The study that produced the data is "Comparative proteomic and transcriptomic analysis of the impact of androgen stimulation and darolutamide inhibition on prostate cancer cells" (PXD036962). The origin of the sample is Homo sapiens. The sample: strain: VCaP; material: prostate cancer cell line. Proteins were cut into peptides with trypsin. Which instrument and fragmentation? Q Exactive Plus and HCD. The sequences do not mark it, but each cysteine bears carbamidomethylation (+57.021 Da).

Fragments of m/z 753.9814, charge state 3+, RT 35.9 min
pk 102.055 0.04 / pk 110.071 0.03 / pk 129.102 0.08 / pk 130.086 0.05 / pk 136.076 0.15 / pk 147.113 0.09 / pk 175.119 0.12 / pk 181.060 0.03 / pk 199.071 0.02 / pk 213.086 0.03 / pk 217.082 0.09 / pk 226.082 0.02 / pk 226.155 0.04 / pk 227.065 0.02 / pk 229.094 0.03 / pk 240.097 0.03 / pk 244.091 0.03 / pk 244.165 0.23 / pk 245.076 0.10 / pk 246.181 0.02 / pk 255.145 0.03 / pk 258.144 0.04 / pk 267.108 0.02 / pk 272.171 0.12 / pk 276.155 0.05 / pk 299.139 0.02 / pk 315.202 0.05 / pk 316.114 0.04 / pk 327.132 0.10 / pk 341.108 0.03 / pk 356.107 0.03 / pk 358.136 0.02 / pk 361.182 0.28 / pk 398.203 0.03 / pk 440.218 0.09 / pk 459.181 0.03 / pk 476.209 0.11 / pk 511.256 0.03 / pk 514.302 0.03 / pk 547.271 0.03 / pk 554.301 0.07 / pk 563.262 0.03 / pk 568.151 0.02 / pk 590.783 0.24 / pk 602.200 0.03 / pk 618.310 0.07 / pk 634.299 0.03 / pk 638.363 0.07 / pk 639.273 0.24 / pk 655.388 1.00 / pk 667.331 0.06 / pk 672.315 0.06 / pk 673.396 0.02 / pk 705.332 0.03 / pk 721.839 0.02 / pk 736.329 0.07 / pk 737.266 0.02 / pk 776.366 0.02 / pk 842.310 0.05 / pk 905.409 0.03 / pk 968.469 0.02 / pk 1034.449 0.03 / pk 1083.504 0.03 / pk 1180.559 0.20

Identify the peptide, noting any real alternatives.
DENNEEDAYPDNVHAAAEEK (confidence 99%)

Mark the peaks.
147.113 [y1 +K], 276.155 [y2 +E], 547.271 [y5 +AAE], 618.310 [y6 +A], 1083.504 [y10], 1180.559 [y11 +P], 590.783 [y11^2+], 672.315 [y12^2+ +Y], 245.076 [b2 +DE], 602.200 [b5 +NNE], 129.102 [y1-H2O], 130.086 [y1-NH3], 258.144 [y2-H2O], 227.065 [b2-H2O], 341.108 [b3-H2O], 217.082 [a2], 316.114 [int(EDA)], 327.132 [int(PDN)], 358.136 [int(ENN)], 102.055 [Imm-E], 110.071 [Imm-H], 136.076 [Imm-Y]

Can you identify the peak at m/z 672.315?
The peak at m/z 672.315 is y12^2+: the last 12 residues (YPDNVHAAAEEK), charge 2+.

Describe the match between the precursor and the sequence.
Theoretical m/z 753.9806; mass error +1.1 ppm.

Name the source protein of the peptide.
Cationic amino acid transporter 2 (SLC7A2, P52569), residues 613 to 632.

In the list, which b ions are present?
b2 and b5.